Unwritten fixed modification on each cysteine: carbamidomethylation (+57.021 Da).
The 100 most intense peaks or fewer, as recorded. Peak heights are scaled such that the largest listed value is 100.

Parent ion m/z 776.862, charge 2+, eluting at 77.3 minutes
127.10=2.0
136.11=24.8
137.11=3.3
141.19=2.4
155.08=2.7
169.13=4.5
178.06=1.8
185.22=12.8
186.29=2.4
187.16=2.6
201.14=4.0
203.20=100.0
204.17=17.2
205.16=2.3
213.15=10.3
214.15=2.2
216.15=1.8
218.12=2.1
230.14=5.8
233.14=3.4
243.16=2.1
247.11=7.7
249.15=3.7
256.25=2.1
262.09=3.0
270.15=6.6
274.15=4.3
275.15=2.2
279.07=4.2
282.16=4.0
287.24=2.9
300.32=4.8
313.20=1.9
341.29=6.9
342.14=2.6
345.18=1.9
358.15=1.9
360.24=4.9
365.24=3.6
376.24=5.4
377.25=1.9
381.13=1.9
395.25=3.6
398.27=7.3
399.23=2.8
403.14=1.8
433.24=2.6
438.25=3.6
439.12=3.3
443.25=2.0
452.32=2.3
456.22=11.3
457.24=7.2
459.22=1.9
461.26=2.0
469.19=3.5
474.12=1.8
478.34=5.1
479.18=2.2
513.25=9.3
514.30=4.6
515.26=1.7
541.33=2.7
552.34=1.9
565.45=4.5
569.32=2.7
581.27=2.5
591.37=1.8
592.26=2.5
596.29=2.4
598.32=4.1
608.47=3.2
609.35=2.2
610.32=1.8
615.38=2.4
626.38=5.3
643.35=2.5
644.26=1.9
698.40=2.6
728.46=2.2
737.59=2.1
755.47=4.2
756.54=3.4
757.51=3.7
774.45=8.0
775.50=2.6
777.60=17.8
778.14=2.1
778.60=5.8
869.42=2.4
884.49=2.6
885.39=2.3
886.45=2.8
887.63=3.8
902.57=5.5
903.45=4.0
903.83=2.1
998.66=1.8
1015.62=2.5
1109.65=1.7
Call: GPDQDIEFIYTAPS
Posterior probability: 0.99
Elemental formula: C70H101N15O25
Residues the ladder does not order: G1-P2, Y10-T11, P13-S14
Peak annotations: 203.20 is y2, 136.11 is Imm-Y, 185.22 is y2-H2O, 513.25 is b5, 398.27 is b4, 270.15 is b3, 902.57 is b8, 626.38 is b6, 274.15 is y3, 755.47 is b7, 598.32 is a6, 903.45 is b8 13C, 155.08 is b2, 884.49 is b8-H2O, 1015.62 is b9, 256.25 is y3-H2O

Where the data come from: enzyme=trypsin. Precursors were fragmented using HCD. Fragment tolerance: 0.5 m/z.